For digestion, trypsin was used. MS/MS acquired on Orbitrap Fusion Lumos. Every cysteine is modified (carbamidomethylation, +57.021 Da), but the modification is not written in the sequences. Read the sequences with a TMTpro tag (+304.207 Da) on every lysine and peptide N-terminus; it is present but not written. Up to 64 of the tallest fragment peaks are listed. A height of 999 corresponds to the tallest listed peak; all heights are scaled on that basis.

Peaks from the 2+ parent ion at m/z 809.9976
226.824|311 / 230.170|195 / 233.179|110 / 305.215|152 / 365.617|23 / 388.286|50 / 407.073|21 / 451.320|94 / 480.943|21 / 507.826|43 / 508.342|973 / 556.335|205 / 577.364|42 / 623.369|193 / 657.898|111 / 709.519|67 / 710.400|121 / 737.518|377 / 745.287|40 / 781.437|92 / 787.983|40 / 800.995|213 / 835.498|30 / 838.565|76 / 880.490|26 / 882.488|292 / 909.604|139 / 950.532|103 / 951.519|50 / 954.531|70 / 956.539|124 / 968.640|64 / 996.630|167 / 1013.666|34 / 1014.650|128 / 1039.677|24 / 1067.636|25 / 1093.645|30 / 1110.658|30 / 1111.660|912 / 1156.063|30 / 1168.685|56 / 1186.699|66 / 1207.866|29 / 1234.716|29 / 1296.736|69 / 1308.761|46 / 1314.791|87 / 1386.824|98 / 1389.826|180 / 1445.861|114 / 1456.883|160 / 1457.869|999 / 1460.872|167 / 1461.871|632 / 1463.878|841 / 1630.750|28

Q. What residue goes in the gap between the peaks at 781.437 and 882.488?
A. A gap of 101.051 fits threonine (T), residue mass 101.048.

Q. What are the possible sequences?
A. KTASN[Deamidated]GK (confidence 99%)

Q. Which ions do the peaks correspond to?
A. 451.32 -> y1, 508.34 -> y2, 623.37 -> y3, 710.40 -> y4, 781.44 -> y5, 882.49 -> y6, 737.52 -> b1, 838.57 -> b2, 909.60 -> b3, 996.63 -> b4, 1111.66 -> b5, 556.34 -> b5^2, 1168.69 -> b6, 1093.65 -> b5-18, 709.52 -> a1, 968.64 -> a4, 801.00 -> p-18^2, 305.22 -> cleaved tag